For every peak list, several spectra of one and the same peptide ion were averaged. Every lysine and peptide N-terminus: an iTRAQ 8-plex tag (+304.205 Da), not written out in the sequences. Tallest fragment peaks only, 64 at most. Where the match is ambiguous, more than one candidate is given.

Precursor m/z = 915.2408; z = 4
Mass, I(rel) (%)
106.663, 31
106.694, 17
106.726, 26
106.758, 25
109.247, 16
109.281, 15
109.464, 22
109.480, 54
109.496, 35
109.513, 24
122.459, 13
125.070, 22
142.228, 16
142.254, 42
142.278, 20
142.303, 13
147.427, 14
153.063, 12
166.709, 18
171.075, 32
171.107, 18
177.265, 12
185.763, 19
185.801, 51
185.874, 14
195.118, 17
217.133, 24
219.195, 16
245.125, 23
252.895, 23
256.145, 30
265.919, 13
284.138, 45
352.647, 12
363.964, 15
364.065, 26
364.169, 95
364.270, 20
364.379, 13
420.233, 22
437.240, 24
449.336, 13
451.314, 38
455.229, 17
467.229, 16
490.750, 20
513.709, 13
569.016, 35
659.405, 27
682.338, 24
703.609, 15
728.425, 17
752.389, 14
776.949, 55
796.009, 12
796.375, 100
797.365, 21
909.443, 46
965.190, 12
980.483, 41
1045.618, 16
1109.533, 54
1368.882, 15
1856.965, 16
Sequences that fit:
#1 DFDNIAEVELGAPWPFPPLEATATLAHK	strong, 90%
Modified residues: only the fixed ones
Elemental formula: C156[13C]14H257N39[15N]2O48
Monoisotopic mass: 3656.9340 Da
Matched intensity: 28%
Source protein: Plastid-lipid-associated protein 6, chloroplastic (PAP6, Q9LW57)
Position in protein: 182-209
Taxon: Arabidopsis thaliana
Order not shown by the fragments: F2-D3, V8-F16, P18-A21, T22-L25, A26-H27
Interpreted peaks: 420.233 (b1), 437.240 (PPLE internal), 451.314 (y1), 659.405 (y3), 682.338 (b3), 728.425 (y11++), 776.949 (y12++), 796.375 (b4), 909.443 (b5), 980.483 (b6), 1045.618 (y7), 1109.533 (b7)

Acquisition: The biological material was derived from Arabidopsis thaliana. Fragmentation technique: HCD.